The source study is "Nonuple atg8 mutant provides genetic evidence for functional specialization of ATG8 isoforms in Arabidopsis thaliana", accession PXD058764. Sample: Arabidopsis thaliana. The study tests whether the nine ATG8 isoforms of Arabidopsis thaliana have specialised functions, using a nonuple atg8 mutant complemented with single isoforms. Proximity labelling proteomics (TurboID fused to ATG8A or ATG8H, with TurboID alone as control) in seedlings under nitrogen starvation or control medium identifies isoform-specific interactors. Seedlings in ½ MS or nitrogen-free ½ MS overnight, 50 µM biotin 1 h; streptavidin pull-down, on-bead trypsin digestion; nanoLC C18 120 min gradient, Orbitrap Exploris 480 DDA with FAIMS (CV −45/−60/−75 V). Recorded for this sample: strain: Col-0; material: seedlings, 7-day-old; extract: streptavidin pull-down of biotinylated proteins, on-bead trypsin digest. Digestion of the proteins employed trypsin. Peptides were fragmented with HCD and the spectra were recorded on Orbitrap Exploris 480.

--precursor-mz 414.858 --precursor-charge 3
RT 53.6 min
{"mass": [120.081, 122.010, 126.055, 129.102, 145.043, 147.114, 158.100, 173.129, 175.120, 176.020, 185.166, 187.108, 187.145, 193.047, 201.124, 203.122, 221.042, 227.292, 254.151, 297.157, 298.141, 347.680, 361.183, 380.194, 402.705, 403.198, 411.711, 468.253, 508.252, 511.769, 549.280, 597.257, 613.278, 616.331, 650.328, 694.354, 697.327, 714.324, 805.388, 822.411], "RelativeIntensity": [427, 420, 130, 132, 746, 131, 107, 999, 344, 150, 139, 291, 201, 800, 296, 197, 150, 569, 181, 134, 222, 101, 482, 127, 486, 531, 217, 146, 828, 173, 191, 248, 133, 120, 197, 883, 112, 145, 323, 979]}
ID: C[+45.9877]ASIQK[+58.0055]FGER
ID confidence: less likely
Close rivals: C[+45.9877]ASLQK[+58.0055]FGER [less likely]
I/L variants: identical fragment masses.
Fragment ions (first sequence): 175.120 -> y1; 361.183 -> y3; 508.252 -> y4; 694.354 -> y5; 347.680 -> y5²⁺; 822.411 -> y6; 411.711 -> y6²⁺; 468.253 -> y7²⁺; 511.769 -> y8²⁺; 221.042 -> b2; 805.388 -> y6-NH3; 402.705 -> y6-H2O²⁺; 403.198 -> y6-NH3²⁺; 122.010 -> a1; 193.047 -> a2; 173.129 -> int(SI-CO); 201.124 -> int(SI); 120.081 -> immonium F